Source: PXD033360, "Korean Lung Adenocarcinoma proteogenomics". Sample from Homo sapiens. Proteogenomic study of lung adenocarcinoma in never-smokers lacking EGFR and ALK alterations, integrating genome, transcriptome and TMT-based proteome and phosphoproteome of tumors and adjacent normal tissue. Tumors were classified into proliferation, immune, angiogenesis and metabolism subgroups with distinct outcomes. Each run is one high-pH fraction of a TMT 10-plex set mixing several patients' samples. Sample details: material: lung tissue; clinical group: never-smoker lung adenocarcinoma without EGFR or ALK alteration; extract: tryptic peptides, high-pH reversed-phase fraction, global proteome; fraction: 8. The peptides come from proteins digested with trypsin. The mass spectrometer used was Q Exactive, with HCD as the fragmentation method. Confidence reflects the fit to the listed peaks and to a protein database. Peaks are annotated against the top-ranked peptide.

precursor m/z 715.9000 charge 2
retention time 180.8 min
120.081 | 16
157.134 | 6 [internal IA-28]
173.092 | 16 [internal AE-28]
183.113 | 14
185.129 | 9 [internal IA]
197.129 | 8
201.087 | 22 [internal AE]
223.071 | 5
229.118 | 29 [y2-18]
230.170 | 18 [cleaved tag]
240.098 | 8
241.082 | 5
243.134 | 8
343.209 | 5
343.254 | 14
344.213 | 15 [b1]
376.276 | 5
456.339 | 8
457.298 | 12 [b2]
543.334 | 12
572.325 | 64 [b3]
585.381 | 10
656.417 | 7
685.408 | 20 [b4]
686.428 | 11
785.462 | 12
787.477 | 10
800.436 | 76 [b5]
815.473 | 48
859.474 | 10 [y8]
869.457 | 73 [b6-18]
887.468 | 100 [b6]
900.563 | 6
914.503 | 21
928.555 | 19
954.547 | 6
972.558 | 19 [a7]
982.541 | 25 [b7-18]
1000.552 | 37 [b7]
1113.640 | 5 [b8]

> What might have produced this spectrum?
[+229.1629]-NLDLDSIIAEV, 0.99

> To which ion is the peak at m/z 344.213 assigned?
The peak at m/z 344.213 comes from b1, that is, the first residue (N), charge 1+.

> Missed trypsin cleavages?
No missed cleavages.

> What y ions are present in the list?
y8.